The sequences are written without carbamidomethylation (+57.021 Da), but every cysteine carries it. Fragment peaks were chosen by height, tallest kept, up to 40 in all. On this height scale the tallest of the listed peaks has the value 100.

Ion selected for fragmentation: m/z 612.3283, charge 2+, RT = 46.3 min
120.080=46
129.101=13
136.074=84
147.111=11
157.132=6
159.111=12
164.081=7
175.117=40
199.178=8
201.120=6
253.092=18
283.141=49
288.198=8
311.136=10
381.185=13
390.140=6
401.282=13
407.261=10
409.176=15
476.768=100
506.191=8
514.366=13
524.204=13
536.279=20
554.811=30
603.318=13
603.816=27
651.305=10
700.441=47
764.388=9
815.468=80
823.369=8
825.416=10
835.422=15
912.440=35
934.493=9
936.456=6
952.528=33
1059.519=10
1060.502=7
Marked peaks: y1 = 175.117 | int HD = 253.092 | y2 = 288.198 | a4 = 381.185 | y3 = 401.282 | b4 = 409.176 | y7^2 = 476.768 | b5-18 = 506.191 | y4 = 514.366 | b5 = 524.204 | y9^2 = 554.811 | precursor-18^2 = 603.318 | precursor-17^2 = 603.816 | y5 = 700.441 | y6 = 815.468 | b7 = 823.369 | b8 = 936.456 | y7 = 952.528
Suggested sequence: N[Deamidated]GVHDWLLLR [0.99]
Modified residues: deamidation on N1 | Calculated monoisotopic mass: 1222.6459 Da | Precursor error: -3.1 ppm | Backbone bonds with an ion: 8 of 9

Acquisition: Cleaved with trypsin. The spectra come from Orbitrap Exploris 480, and fragmentation was by HCD.